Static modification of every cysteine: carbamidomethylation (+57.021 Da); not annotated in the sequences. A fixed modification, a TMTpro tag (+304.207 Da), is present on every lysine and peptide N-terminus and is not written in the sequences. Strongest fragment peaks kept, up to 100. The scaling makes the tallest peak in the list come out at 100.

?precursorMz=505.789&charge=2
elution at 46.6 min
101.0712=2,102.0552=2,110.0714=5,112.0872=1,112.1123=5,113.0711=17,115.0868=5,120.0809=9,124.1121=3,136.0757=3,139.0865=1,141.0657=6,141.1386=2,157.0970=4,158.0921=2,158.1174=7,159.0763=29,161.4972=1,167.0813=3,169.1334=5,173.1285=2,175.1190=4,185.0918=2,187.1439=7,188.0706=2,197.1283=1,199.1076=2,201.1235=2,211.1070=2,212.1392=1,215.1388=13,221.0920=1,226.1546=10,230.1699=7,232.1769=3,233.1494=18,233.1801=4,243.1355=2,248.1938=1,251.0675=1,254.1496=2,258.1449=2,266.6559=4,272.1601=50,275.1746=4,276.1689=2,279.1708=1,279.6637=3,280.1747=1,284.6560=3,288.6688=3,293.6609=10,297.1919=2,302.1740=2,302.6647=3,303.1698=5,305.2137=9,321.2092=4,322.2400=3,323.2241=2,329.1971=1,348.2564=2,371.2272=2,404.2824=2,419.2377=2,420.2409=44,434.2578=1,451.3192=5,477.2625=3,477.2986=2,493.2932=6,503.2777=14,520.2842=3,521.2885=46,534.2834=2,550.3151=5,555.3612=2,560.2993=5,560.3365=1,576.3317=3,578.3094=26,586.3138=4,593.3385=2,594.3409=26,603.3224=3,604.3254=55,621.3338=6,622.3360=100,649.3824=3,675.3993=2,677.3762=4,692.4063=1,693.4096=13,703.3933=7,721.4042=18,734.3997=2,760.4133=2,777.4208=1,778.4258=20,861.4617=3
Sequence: DTTVGTL (fairly high, 95%)
Modifications: only the fixed ones
Molecular formula: C37[13C]7H76N8[15N]2O16
Monoisotopic mass: 1009.5616 Da
Matched intensity: 64%
Cleavages seen: 5 of 6
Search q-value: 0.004
Species: Homo sapiens
Cleavage: one end was not made by the enzyme
Order taken from the database: T6-L7
Annotation:
y2: 233.1494
b1: 420.2409
b2: 521.2885
b3: 622.3360
b4: 721.4042
b5: 778.4258
y2-H2O: 215.1388
y3-H2O: 272.1601
y4-H2O: 371.2272
b2-H2O: 503.2777
b3-H2O: 604.3254
b4-H2O: 703.3933
b5-H2O: 760.4133
b6-H2O: 861.4617
a2: 493.2932
a3: 594.3409
a4: 693.4096
int. GT-H2O: 141.0657
int. VG: 157.0970
int. GT: 159.0763
int. TV-CO: 173.1285
int. TV: 201.1235
int. TVG: 258.1449
whole tag: 305.2137

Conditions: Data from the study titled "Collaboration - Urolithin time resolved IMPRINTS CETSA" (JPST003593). Biological source: Homo sapiens. Time-resolved IMPRINTS-CETSA was used to profile changes in protein thermal stability and abundance in HEK293 cells treated with urolithin. Cells from three biological replicates treated with DMSO or urolithin for 30 min, 2 h, 6 h and 12 h were heated and multiplexed with TMT16 labels, and each multiplex was fractionated before LC-MS. Experimental condition: strain: HEK293; material: cells; fraction: 2. Proteolysis was carried out with trypsin. Acquired on Q Exactive with HCD.